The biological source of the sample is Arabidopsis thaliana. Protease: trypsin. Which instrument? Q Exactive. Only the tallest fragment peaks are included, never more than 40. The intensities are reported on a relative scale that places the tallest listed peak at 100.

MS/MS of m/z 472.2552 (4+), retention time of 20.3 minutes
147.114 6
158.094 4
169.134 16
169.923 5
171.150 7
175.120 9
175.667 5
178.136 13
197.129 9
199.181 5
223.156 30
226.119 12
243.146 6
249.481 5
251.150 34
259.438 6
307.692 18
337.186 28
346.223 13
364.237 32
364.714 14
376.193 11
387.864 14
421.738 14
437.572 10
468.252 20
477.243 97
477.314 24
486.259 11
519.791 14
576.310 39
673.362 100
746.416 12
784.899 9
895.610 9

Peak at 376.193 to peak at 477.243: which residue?
Delta = 101.050; match: threonine (T) (residue mass 101.048).

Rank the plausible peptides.
HIILHNNENKPVTNSR (confident)

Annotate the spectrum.
175.120 is y1 | 376.193 is y3 | 477.243 is y4 | 576.310 is y5 | 673.362 is y6 | 337.186 is y6(2+) | 251.150 is b2 | 364.237 is b3 | 477.314 is b4 | 307.692 is b5(2+) | 364.714 is b6(2+) | 421.738 is b7(2+) | 486.259 is b8(2+) | 437.572 is b11(3+) | 158.094 is y1-17 | 346.223 is b3-18 | 223.156 is a2 | 169.134 is internal PV-28 | 197.129 is internal PV | 243.146 is internal NK

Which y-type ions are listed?
y1, y3, y4, y5 and y6.

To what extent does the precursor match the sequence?
Error -0.1 ppm vs. calculated m/z 472.2552.

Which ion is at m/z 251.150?
What appears at m/z 251.150 is b2, namely the first 2 residues (HI), charge 1+.